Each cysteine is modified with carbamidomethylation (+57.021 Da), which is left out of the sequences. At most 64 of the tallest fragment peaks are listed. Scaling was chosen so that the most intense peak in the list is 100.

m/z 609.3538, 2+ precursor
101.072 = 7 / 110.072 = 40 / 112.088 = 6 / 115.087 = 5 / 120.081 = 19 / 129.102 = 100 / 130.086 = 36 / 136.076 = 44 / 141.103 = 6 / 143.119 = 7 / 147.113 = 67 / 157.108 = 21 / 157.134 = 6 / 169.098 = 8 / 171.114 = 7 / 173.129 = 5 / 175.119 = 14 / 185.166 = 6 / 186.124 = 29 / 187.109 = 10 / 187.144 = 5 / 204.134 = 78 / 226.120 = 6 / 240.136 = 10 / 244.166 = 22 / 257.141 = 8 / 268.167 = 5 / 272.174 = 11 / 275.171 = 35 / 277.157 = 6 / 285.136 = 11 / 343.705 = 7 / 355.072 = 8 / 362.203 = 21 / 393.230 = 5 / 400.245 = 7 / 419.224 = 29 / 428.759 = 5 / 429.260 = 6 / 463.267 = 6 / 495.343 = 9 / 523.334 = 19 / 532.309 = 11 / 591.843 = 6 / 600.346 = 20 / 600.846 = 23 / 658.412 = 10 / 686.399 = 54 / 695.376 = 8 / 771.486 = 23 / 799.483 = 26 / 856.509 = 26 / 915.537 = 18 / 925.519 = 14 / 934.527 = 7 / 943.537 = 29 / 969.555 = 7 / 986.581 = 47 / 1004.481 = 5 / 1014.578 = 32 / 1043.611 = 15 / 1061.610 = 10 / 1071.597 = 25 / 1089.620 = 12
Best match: RPAVVYIGSAGK, probability 99%
Modifications: none
Molecular formula: C55H92N16O15
Theoretical neutral mass: 1216.6928 Da
Matched intensity: 77%
Bond coverage: 8 of 11
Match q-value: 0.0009
Source protein: Probable ATP-dependent RNA helicase DDX23 (DDX23, Q9BUQ8)
Position in protein: 623-634
Protein's organism: Homo sapiens
Neutral mass: 1216.693 Da
Peak annotations:
immonium R-NH3 112.088
y1-H2O 129.102
y1-NH3 130.086
immonium Y 136.076
int. PA-CO 141.103
int. AV-CO 143.119
y1 147.113
int. PA 169.098
int. AV 171.114
y2-H2O 186.124
y2-NH3 187.109
y2 204.134
int. PAV 268.167
y3 275.171
int. YI 277.157
b6^2+ 343.705
y4 362.203
b7^2+ 400.245
y5 419.224
b8^2+ 428.759
b9-H2O^2+ 463.267
a5 495.343
b5 523.334
y6 532.309
precursor-H2O^2+ 600.346
precursor-NH3^2+ 600.846
b6 686.399
y7 695.376
a7 771.486
b7 799.483
b8 856.509
a9 915.537
b9-H2O 925.519
b9 943.537
a10 986.581
b10 1014.578
y11 1061.610
b11 1071.597

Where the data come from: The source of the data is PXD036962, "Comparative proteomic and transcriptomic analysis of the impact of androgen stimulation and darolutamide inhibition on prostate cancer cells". In terms of species, the sample is from Homo sapiens. Recorded for this sample: strain: VCaP; material: prostate cancer cell line. Enzymatic digestion was performed using trypsin. Acquisition details: instrument Q Exactive Plus, fragmentation HCD.